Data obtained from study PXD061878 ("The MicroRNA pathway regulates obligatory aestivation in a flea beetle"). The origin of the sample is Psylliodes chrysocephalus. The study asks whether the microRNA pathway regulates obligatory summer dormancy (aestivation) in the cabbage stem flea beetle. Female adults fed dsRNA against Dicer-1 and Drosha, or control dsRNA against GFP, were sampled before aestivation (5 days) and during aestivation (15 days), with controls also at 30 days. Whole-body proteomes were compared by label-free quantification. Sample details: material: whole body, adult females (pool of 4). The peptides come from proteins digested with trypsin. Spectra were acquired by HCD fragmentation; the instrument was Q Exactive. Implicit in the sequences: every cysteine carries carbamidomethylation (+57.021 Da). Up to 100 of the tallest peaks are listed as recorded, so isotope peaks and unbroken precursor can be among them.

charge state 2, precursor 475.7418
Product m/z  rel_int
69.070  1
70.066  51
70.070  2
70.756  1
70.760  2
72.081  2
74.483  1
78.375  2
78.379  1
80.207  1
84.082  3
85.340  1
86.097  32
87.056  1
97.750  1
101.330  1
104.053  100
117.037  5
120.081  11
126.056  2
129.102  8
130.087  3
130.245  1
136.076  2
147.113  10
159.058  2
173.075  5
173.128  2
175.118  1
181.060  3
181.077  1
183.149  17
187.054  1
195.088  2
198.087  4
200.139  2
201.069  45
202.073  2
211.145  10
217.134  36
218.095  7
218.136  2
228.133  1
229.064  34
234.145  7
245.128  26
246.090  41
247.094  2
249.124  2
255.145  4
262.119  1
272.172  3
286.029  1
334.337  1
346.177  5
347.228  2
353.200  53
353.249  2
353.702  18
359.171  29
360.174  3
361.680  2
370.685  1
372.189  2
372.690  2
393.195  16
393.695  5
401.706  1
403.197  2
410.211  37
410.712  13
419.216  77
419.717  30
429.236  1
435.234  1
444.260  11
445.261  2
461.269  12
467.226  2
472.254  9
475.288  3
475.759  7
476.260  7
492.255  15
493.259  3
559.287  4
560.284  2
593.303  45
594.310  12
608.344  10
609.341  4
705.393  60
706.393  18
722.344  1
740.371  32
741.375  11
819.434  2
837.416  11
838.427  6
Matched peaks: 70.07: immonium P | 84.08: immonium K-NH3 | 86.10: immonium L/I | 87.06: immonium N | 104.05: immonium M | 120.08: immonium F | 129.10: y1-H2O | 130.09: y1-NH3 | 147.11: y1 | 200.14: internal NI-CO | 217.13: internal PF-CO | 218.10: a2 | 218.14: internal PF-CO iso1 | 228.13: internal NI | 229.06: b2-NH3 | 234.15: y2 | 245.13: internal PF | 246.09: b2 | 247.09: b2 iso1 | 262.12: internal FN | 347.23: y3 | 353.20: y6²⁺ | 353.70: y6²⁺ iso1 | 359.17: internal NPF | 360.17: internal NPF iso1 | 401.71: y7-NH3²⁺ | 461.27: y4 | 467.23: precursor-NH3²⁺ | 472.25: internal PFNI | 559.29: internal PFNIS | 608.34: y5 | 705.39: y6 | 706.39: y6 iso1 | 819.43: y7
Candidate sequences:
1. MNPFNISK (confidence 99%)
Mods: none; Calculated mass: 949.4691 Da; Error: -0.1 ppm; Intensity explained: 54%; Cleavages seen: 7 of 7; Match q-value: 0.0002